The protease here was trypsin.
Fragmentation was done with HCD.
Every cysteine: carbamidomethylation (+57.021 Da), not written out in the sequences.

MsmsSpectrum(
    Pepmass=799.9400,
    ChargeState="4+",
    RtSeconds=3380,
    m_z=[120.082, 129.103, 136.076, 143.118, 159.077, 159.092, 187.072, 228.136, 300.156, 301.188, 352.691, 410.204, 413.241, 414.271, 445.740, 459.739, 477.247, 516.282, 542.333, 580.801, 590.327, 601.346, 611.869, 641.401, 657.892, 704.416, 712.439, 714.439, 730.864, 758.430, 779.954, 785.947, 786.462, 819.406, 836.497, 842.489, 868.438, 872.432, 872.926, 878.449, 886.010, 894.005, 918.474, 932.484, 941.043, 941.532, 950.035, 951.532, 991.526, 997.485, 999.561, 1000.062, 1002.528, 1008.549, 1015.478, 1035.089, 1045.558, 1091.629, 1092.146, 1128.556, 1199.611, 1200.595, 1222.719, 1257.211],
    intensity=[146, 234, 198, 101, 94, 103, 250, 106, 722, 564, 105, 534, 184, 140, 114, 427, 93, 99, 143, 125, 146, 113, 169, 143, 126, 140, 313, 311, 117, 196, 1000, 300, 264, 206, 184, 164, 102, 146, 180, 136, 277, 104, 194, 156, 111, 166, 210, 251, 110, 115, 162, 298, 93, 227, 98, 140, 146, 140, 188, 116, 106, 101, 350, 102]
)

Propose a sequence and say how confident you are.
DALLSWDDVLAVQSLYGKPLGGSVAVQLPGK
Confidence: 0.99

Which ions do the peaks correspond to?
ion	m/z
b3	300.156
y3	301.188
y13	1222.719
y7	712.439
y16(2+)	785.947
y20(2+) isotope	1000.062
y18(2+)	886.010
b2	187.072
y1-H2O	129.103
y19(2+)	950.035
imm Y	136.076
b4	413.241
y13(2+)	611.869
y19-NH3(2+)	941.532
y17(2+)	842.489
y20(2+)	999.561
y5	542.333
y6	641.401
y4	414.271
y21(2+)	1035.089
y15(2+)	704.416
y22(2+)	1091.629
b10	1128.556
y19-H2O(2+)	941.043
int VQ	228.136
b11	1199.611
imm W	159.092
b9	1015.478
a2	159.077